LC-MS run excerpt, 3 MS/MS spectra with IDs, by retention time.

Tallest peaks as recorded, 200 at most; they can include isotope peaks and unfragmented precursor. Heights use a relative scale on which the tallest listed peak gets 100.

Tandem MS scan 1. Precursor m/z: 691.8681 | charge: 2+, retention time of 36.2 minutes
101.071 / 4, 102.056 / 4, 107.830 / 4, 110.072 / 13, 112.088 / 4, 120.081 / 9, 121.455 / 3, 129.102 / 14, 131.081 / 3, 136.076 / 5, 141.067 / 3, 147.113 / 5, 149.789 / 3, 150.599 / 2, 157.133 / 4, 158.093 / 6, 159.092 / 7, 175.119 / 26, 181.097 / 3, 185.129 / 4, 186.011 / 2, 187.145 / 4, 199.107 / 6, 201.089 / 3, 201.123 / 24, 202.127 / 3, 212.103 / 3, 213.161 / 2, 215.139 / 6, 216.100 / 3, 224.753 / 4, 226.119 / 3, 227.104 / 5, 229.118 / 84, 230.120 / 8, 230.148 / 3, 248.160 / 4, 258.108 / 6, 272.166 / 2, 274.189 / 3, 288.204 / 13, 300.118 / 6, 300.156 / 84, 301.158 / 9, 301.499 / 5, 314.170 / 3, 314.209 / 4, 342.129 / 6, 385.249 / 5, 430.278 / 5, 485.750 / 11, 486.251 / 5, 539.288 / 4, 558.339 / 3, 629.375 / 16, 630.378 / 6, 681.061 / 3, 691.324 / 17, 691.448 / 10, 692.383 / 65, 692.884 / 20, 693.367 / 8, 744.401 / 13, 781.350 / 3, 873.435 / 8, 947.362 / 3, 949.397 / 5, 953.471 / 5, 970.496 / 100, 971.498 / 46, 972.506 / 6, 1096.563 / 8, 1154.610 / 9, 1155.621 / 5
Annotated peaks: 175.119 y1, 274.189 y2, 430.278 y4, 558.339 y5, 629.375 y6, 744.401 y7, 873.435 y8, 970.496 y9, 485.750 y9^2, 1154.610 y11, 229.118 b2, 300.156 b3, 158.093 y1-NH3, 201.123 a2, 157.133 internal AL-CO, 185.129 internal AL, 199.107 internal PE-CO, 201.089 internal EA, 227.104 internal PE, 314.170 internal EAL, 342.129 internal PED, 101.071 imm Q, 102.056 imm E, 112.088 imm R-NH3, 202.127 a2+i, 230.120 b2+i, 301.158 b3+i, 486.251 y9^2+i, 630.378 y6+i, 971.498 y9+i, 972.506 y9+2i, 1155.621 y11+i
Hits:
- VEALPEDAQGVVR, firm

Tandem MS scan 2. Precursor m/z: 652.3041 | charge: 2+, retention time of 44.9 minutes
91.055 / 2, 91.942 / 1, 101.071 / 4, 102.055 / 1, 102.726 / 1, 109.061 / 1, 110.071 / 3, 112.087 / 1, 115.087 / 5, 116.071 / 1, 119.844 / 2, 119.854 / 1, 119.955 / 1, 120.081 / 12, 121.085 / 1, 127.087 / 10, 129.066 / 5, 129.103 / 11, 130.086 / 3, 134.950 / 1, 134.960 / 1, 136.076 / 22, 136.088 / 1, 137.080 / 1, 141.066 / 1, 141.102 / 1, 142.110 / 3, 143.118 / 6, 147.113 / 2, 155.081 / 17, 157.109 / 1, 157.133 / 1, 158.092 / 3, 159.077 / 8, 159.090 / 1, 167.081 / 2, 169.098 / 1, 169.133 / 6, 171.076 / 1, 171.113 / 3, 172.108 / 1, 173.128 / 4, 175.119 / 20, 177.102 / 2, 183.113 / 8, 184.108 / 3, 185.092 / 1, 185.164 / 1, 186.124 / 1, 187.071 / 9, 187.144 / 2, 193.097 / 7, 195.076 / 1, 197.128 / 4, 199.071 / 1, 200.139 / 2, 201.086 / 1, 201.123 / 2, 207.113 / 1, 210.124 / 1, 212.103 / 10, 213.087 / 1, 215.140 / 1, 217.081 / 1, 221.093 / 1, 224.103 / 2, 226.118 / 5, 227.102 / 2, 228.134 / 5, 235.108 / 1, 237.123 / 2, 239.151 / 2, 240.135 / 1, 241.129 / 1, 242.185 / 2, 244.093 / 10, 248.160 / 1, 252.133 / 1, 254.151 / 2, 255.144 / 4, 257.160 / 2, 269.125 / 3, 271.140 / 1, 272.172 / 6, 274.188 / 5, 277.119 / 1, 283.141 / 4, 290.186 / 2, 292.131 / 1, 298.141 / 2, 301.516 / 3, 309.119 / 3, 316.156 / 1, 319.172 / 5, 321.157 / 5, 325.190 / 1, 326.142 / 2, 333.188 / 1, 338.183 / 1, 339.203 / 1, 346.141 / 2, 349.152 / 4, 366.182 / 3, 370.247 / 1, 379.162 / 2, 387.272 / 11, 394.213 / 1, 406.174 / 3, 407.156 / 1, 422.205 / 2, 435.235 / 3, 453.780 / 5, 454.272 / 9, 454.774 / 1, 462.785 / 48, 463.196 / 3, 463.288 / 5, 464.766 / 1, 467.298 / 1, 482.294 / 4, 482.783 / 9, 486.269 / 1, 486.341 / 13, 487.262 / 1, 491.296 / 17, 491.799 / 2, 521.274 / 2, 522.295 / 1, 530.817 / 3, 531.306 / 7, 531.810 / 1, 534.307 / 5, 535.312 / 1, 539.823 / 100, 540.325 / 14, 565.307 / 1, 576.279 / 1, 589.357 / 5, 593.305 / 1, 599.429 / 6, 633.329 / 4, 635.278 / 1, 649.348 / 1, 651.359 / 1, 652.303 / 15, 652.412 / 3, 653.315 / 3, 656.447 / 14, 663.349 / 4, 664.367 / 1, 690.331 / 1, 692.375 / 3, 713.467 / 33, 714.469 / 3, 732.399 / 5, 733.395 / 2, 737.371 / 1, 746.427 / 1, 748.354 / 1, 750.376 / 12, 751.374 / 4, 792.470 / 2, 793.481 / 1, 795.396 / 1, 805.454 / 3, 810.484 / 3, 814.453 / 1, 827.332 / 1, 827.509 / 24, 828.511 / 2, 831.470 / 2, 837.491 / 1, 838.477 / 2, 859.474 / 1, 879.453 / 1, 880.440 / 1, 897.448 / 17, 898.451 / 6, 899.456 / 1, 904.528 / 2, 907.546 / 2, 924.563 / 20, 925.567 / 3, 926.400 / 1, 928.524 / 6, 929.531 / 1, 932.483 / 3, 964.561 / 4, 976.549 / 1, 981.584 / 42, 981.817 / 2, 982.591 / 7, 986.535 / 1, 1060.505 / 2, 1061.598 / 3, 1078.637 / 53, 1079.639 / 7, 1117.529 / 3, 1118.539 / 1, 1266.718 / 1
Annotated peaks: 175.119 y1, 272.172 y2, 435.235 y3, 534.307 y4, 663.349 y5, 750.376 y6, 897.448 y7, 1060.505 y8, 1117.529 y9, 187.071 b2, 244.093 b3, 407.156 b4, 157.109 y1-H2O, 158.092 y1-NH3, 255.144 y2-NH3, 159.077 a2, 379.162 a4, 652.303 precursor^2, 102.055 imm E, 112.087 imm R-NH3, 120.081 imm F, 136.076 imm Y, 121.085 imm F+i, 137.080 imm Y+i, 535.312 y4+i, 751.374 y6+i, 898.451 y7+i, 899.456 y7+2i, 1118.539 y9+i
Hits:
- DAGYFSEVYPR, firm

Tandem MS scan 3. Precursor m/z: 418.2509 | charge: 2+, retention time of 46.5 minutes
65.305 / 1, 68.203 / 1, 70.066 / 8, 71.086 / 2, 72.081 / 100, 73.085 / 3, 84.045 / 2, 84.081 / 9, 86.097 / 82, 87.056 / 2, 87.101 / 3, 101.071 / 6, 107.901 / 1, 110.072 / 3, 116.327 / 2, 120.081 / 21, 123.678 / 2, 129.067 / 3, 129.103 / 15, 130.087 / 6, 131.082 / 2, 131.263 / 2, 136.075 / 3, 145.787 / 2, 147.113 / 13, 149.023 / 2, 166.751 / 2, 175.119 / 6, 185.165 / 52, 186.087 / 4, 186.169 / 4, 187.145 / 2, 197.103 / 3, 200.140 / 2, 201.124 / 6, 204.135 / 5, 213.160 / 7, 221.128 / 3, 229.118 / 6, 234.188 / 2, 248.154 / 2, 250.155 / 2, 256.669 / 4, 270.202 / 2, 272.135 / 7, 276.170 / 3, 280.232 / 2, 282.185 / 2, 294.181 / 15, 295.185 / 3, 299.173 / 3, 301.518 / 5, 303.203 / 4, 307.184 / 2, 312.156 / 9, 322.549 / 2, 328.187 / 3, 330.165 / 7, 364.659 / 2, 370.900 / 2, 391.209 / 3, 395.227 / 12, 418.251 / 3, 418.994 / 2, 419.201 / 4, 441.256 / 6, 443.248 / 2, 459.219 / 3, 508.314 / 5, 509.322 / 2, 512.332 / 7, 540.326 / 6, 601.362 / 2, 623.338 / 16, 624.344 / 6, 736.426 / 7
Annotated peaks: 147.113 y1, 294.181 y2, 395.227 y3, 508.314 y4, 623.338 y5, 736.426 y6, 213.160 b2, 328.187 b3, 129.103 y1-H2O, 130.087 y1-NH3, 276.170 y2-H2O, 185.165 a2, 418.251 precursor^2, 201.124 internal LD-CO, 229.118 internal LD, 312.156 internal DLT-H2O, 330.165 internal DLT, 443.248 internal LDLT, 72.081 imm V, 84.081 imm K-NH3, 86.097 imm L/I, 120.081 imm F, 73.085 imm V+i, 87.101 imm L/I+i, 186.169 a2+i, 295.185 y2+i, 509.322 y4+i, 624.344 y5+i
Hits:
- VLDLTFK, firm

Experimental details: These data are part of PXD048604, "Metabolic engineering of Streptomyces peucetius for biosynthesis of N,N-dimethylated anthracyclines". The sample derives from Streptomyces peucetius subsp. caesius. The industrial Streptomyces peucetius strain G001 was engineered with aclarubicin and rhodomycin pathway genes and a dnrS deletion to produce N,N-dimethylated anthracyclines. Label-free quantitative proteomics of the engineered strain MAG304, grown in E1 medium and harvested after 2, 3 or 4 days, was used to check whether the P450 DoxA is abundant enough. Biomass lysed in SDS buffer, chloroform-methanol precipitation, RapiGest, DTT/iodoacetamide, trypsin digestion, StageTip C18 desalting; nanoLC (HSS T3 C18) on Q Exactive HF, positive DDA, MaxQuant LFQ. Protease: trypsin. The mass spectrometer used was Q Exactive HF, with HCD as the fragmentation method.